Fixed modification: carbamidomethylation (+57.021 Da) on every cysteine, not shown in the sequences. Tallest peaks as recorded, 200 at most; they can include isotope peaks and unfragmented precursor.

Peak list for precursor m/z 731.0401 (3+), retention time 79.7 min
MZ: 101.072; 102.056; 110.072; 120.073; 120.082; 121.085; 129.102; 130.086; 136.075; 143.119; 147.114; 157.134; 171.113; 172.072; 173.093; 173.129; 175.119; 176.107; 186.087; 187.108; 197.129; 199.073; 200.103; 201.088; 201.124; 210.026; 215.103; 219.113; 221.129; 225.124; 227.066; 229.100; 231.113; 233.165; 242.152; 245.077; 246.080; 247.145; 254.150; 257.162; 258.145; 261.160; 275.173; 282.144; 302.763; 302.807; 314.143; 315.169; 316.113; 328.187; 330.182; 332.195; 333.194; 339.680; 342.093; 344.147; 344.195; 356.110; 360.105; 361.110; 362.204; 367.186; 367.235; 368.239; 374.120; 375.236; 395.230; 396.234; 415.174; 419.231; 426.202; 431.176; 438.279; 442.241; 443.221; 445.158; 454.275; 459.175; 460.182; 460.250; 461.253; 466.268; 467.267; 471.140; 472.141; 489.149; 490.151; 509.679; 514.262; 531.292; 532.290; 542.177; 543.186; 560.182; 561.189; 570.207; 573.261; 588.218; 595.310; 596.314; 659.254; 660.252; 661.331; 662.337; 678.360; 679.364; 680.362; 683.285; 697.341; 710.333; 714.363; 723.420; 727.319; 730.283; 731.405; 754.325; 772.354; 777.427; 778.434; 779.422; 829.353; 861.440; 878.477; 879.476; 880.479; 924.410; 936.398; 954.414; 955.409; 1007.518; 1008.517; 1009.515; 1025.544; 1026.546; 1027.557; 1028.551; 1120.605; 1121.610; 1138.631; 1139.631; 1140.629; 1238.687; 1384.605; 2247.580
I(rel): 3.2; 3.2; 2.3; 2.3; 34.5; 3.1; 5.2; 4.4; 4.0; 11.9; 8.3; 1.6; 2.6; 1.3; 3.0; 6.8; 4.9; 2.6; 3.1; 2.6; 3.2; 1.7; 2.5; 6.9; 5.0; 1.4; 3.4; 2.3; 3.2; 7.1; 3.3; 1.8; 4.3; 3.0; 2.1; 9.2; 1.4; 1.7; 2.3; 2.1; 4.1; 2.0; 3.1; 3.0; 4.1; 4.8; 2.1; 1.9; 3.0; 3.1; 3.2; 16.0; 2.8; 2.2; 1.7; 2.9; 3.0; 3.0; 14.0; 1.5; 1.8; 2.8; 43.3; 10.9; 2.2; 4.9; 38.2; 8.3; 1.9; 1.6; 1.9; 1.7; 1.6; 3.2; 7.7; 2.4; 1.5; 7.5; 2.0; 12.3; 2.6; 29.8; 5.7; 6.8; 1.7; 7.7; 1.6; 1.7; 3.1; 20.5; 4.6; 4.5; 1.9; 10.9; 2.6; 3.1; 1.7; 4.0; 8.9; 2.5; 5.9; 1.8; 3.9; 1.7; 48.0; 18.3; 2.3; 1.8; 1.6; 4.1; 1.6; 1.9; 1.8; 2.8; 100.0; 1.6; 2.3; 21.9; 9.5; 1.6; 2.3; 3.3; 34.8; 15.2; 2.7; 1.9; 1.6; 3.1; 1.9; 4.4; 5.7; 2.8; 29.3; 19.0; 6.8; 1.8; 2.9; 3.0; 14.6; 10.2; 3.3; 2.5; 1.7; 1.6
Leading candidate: [-17.0265]-QLGLAEDEDVLFTVFAQGQK (prob. 0.99)
Chemical formula: C99H151N23O33 | Calculated monoisotopic mass: 2190.0845 Da | Intensity explained: 74% | Backbone bonds with an ion: 17 of 19 | Protein match: Plexin-A1 (Plxna1, A0A8I6AGW9) | Order not shown by the fragments: Q1-L2, E8-D9
Peaks accounted for:
147.114	y1
275.173	y2
332.195	y3
460.250	y4
531.292	y5
678.360	y6
339.680	y6 2+
777.427	y7
878.477	y8
1025.544	y9
1138.631	y10
225.124	b2
282.144	b3
395.230	b4
466.268	b5
595.310	b6
710.333	b7
954.414	b9
129.102	y1-H2O
130.086	y1-NH3
257.162	y2-H2O
258.145	y2-NH3
315.169	y3-NH3
442.241	y4-H2O
443.221	y4-NH3
514.262	y5-NH3
661.331	y6-NH3
861.440	y8-NH3
1008.517	y9-NH3
1121.610	y10-NH3
936.398	b9-H2O
197.129	a2
254.150	a3
367.235	a4
143.119	internal LG-CO
171.113	internal LG
173.093	internal AE-CO
173.129	internal TV-CO
186.087	internal QG
187.108	internal DV-CO
200.103	internal AQ
201.088	internal AE
201.124	internal TV
215.103	internal DV
219.113	internal FA
227.066	internal ED-H2O
233.165	internal LF-CO
242.152	internal GLA
245.077	internal ED
247.145	internal VF
261.160	internal LF
316.113	internal AED
328.187	internal DVL
342.093	internal DED-H2O
344.147	internal EDV
356.110	internal EDE-H2O
360.105	internal DED
374.120	internal EDE
419.231	internal TVFA
445.158	internal AEDE
459.175	internal DEDV
489.149	internal EDED
101.072	Imm-Q
102.056	Imm-E
120.082	Imm-F
121.085	Imm-F M+1
246.080	internal ED M+1
361.110	internal DED M+1
368.239	a4 M+1
396.234	b4 M+1
460.182	internal DEDV M+1
461.253	y4 M+1
467.267	b5 M+1
490.151	internal EDED M+1
532.290	y5 M+1
596.314	b6 M+1
662.337	y6-NH3 M+1
679.364	y6 M+1
680.362	y6 M+2
778.434	y7 M+1
879.476	y8 M+1
880.479	y8 M+2
955.409	b9 M+1
1009.515	y9-NH3 M+1
1026.546	y9 M+1
1027.557	y9 M+2
1028.551	y9 M+3
1139.631	y10 M+1
1140.629	y10 M+2

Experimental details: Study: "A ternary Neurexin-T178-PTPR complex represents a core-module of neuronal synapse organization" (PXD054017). Organisms in this study: Mus musculus and Rattus norvegicus. Protein digestion was performed with trypsin. Acquired with HCD fragmentation.